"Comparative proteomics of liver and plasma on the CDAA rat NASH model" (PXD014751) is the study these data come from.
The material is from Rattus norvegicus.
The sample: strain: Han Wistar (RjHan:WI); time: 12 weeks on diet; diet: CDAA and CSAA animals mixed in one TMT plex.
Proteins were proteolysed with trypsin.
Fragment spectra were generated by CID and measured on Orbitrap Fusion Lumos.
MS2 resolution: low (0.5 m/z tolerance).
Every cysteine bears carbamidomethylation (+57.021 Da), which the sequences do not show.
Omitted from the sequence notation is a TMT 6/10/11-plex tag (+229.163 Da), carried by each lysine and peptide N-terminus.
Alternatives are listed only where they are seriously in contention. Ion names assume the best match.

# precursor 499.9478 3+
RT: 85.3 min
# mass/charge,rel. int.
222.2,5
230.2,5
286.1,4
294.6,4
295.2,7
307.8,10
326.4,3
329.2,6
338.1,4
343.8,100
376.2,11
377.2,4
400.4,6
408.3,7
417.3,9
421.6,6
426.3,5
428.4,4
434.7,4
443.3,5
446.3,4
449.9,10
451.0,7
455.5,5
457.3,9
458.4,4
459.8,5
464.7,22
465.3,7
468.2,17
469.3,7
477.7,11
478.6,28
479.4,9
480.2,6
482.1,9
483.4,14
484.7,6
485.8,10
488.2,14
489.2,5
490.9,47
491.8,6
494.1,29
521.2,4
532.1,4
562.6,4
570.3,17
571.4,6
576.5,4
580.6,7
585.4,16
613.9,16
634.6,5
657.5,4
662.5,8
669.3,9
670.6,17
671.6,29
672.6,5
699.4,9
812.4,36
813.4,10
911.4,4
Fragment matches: 329.2 is y3, 343.8 is b4++, 400.4 is b5++, 443.3 is b2, 457.3 is y4, 464.7 is b6++ or y8++, 494.1 is p-H2O+++, 570.3 is y5, 585.4 is b8++, 613.9 is b9++, 662.5 is b10++, 669.3 is b4-NH3, 699.4 is y6, 812.4 is y7, 813.4 is y7 M+1
Best candidate: GRQDLEIQGPR [high, 99%]
Mods: only the fixed ones
Formula: C60[13C]4H109N20[15N]O20
Explained intensity: 42%
Bond coverage: 8 of 10
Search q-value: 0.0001
Organism: Rattus norvegicus
Order not shown by the fragments: G1-R2, Q3-D4